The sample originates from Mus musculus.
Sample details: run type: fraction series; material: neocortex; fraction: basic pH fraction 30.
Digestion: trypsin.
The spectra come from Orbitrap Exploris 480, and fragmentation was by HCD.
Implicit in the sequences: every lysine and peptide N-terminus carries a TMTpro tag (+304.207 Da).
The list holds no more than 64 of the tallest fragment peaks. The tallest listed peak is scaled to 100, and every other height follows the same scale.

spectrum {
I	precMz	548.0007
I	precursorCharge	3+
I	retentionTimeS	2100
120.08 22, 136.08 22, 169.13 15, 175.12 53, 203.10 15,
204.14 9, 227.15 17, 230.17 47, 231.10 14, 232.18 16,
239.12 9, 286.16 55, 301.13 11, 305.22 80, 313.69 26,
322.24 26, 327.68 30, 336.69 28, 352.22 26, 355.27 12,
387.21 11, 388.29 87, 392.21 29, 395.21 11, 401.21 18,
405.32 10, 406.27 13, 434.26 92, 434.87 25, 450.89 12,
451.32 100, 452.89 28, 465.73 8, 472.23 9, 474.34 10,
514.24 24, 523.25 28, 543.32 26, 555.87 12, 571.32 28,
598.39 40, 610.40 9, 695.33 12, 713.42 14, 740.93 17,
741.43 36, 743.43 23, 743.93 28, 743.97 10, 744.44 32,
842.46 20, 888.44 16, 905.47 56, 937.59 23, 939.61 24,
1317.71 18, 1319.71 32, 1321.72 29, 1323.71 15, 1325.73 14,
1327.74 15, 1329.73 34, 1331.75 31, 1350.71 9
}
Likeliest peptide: KPLYHYGR, probability 0.90
Modified residues: only the fixed ones
Formula: C65[13C]14H122N16[15N]4O17
Calculated monoisotopic mass: 1640.9648 Da
Precursor error: +9.4 ppm
Share of listed intensity explained: 16%
Bond coverage: 5 of 7
From protein: Misshapen-like kinase 1 (Mink1, Q9JM52)
Position in protein: 504-511
Precursor neutral mass: 1640.980 Da
Assignments: y1 = 175.12; y3 = 395.21; y5 = 695.33; y7 = 905.47; b3++ = 474.34; b4++ = 555.87; y7-NH3 = 888.44; imm(Y) = 136.08; whole tag = 305.22